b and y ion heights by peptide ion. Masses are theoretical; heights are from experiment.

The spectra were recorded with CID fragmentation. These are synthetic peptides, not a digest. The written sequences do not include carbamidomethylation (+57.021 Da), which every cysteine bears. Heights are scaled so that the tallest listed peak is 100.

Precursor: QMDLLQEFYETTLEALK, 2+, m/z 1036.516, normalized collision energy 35
331.234 2 y_3+
375.133 1 b_3+
452.753 1 y_8++
460.277 5 y_4+
488.217 21 b_4+
573.361 3 y_5+
601.301 7 b_5+
672.340 2 y_11++
674.408 5 y_6+
729.360 4 b_6+
736.369 9 y_12++
775.456 10 y_7+
792.911 5 y_13++
849.453 2 y_14++
858.403 23 b_7+
904.499 12 y_8+
906.967 4 y_15++
972.487 18 y_16++
1005.471 5 b_8+
1067.562 16 y_9+
1168.534 3 b_9+
1214.630 19 y_10+
1297.577 1 b_10+
1343.673 100 y_11+
1398.625 2 b_11+
1471.731 28 y_12+
1499.672 1 b_12+
1584.816 7 y_13+
1612.756 1 b_13+
1697.900 1 y_14+
1741.799 1 b_14+
1812.836 4 b_15+
1812.927 4 y_15+

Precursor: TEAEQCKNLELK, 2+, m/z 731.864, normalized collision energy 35
231.098 7 b_2+
260.197 17 y_2+
302.135 5 b_3+
389.239 7 y_3+
424.184 1 b_7++
431.177 5 b_4+
452.750 1 y_7++
481.206 1 b_8++
502.324 8 y_4+
516.779 4 y_8++
537.748 3 b_9++
559.236 5 b_5+
581.300 8 y_9++
602.269 5 b_10++
616.819 100 y_10++
681.340 6 y_11++
719.266 4 b_6+
744.461 8 y_6+
847.361 4 b_7+
904.492 26 y_7+
961.404 7 b_8+
1032.551 21 y_8+
1074.488 13 b_9+
1161.593 8 y_9+
1203.531 48 b_10+
1232.630 11 y_10+
1316.615 18 b_11+

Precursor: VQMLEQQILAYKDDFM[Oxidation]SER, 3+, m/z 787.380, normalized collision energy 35
228.134 2 b_2+
304.162 1 y_2+
343.152 1 y_5++
359.175 3 b_3+
391.194 1 y_3+
458.179 1 y_7++
472.259 1 b_4+
522.227 2 y_8++
538.229 1 y_4+
601.301 1 b_5+
603.758 2 y_9++
639.277 6 y_10++
685.297 2 y_5+
695.819 2 y_11++
723.395 2 b_12++
729.360 1 b_6+
752.361 3 y_12++
780.908 1 b_13++
800.324 1 y_6+
816.390 3 y_13++
838.422 1 b_14++
857.419 1 b_7+
880.420 8 y_14++
915.351 1 y_7+
944.941 20 y_15++
970.503 2 b_8+
985.474 1 b_16++
1001.483 29 y_16++
1028.990 1 b_17++
1043.446 1 y_8+
1067.003 100 y_17++
1083.587 1 b_9+
1093.511 1 b_18++
1131.032 1 y_18++
1154.624 1 b_10+
1206.510 1 y_9+
1277.547 1 y_10+
1317.687 1 b_11+
1390.631 1 y_11+
1445.782 1 b_12+
1503.715 1 y_12+
1560.809 1 b_13+

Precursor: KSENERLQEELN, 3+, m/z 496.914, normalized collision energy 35
173.092 1 b_3++
216.134 1 b_2+
230.114 1 b_4++
246.145 3 y_2+
294.635 1 b_5++
345.177 1 b_3+
372.685 1 b_6++
375.187 1 y_3+
429.227 1 b_7++
451.241 1 y_7++
459.220 2 b_4+
504.230 1 y_4+
557.778 3 b_9++
572.783 1 y_9++
588.262 1 b_5+
622.299 18 b_10++
632.289 1 y_5+
637.305 1 y_10++
678.841 100 b_11++
680.821 3 y_11++
744.363 1 b_6+
745.373 1 y_6+
857.448 1 b_7+
985.506 1 b_8+
1144.559 1 y_9+
1243.591 1 b_10+

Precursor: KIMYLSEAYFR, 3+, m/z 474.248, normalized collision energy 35
161.597 1 y_2++
175.119 12 y_1+
187.117 2 b_3++
242.186 4 b_2+
243.129 12 y_3++
278.648 20 y_4++
322.187 32 y_2+
325.191 11 b_5++
343.169 12 y_5++
368.707 28 b_6++
373.227 17 b_3+
386.685 57 y_6++
433.228 35 b_7++
443.227 7 y_7++
485.251 100 y_3+
524.759 14 y_8++
536.290 26 b_4+
550.278 21 b_9++
556.288 75 y_4+
590.279 10 y_9++
623.812 7 b_10++
646.821 40 y_10++
649.374 52 b_5+
685.330 22 y_5+
736.406 17 b_6+
772.362 15 y_6+
865.449 21 b_7+
936.486 3 b_8+
1099.549 1 b_9+

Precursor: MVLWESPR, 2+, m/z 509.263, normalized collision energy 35
175.119 1 y_1+
231.116 38 b_2+
272.172 6 y_2+
337.666 1 y_5++
344.200 20 b_3+
359.204 21 y_3+
394.208 29 y_6++
443.743 3 y_7++
488.246 44 y_4+
530.280 12 b_4+
659.322 12 b_5+
674.326 60 y_5+
746.354 4 b_6+
787.410 100 y_6+
843.407 1 b_7+
886.478 5 y_7+

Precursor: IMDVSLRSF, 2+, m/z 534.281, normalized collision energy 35
166.086 6 y_1+
245.132 22 b_2+
253.118 14 y_2+
305.171 1 y_5++
360.159 19 b_3+
408.226 3 b_7++
409.219 15 y_3+
412.219 1 y_7++
451.742 11 b_8++
459.227 21 b_4+
477.739 4 y_8++
522.303 17 y_4+
546.259 3 b_5+
609.336 52 y_5+
659.343 5 b_6+
708.404 16 y_6+
815.444 22 b_7+
823.431 100 y_7+
902.476 10 b_8+
954.471 7 y_8+

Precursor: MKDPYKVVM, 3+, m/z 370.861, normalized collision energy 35
150.058 22 y_1+
188.088 1 b_3++
249.127 2 y_2+
260.143 4 b_2+
318.147 4 b_5++
320.180 2 y_5++
348.195 2 y_3+
375.170 2 b_3+
382.194 1 b_6++
426.220 2 y_7++
431.728 4 b_7++
472.222 5 b_4+
476.290 11 y_4+
481.262 100 b_8++
490.268 40 y_8++
635.286 1 b_5+
639.353 1 y_5+
736.406 1 y_6+
763.381 1 b_6+
851.433 1 y_7+
862.449 1 b_7+

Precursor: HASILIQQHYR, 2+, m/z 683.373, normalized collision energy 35
209.103 21 b_2+
296.135 13 b_3+
318.197 2 b_6++
338.182 22 y_2+
366.183 1 y_5++
382.227 2 b_7++
409.219 12 b_4+
446.256 5 b_8++
475.241 20 y_3+
479.267 8 y_7++
522.303 36 b_5+
579.325 12 y_9++
596.317 11 b_10++
603.300 26 y_4+
614.844 35 y_10++
635.388 24 b_6+
731.358 49 y_5+
763.446 11 b_7+
844.442 51 y_6+
891.505 22 b_8+
957.526 58 y_7+
1028.564 17 b_9+
1070.611 32 y_8+
1157.643 100 y_9+
1191.627 14 b_10+
1228.680 5 y_10+